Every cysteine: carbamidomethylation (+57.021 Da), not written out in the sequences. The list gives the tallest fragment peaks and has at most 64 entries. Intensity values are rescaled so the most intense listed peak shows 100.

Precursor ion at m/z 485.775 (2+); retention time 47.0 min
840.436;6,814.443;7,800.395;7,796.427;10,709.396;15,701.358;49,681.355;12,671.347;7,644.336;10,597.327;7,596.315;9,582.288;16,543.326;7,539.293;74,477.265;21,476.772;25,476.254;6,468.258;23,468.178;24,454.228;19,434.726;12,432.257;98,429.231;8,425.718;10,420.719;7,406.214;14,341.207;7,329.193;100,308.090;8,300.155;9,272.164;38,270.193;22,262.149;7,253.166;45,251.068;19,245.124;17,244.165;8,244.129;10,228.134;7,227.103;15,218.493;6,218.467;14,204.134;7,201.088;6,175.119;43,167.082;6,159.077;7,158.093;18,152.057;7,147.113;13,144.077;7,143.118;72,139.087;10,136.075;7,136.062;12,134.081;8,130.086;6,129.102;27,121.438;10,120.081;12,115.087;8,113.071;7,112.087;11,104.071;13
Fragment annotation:
mz,ion
175.119,y1
262.149,y2
432.257,y4
644.336,y6
701.358,y7
429.231,y8(2+)
270.193,b2
539.293,b5
596.315,b6
709.396,b7
796.427,b8
158.093,y1-NH3
245.124,y2-NH3
840.436,y8-NH3
420.719,y8-NH3(2+)
253.166,b2-NH3
476.772,p-H2O(2+)
477.265,p-NH3(2+)
112.087,imm(R-NH3)
Putative IDs:
1) LRGPDGLSR (prob. 99%)
Modified residues: none
Measured neutral mass: 969.535 Da
Order not shown by the fragments: P4-D5

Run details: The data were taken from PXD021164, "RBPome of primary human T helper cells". Organism(s): Homo sapiens. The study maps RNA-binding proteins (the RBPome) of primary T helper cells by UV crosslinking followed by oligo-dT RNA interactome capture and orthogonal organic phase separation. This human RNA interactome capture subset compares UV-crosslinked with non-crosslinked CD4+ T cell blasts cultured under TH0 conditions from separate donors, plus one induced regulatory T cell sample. Recorded for this sample: material: CD4+ T helper cells (TH0 culture); treatment: UV crosslinking; extract: oligo-dT RNA interactome capture eluate, RNase treated. Digestion protease: trypsin. Fragmentation by HCD; spectra measured on Q Exactive HF.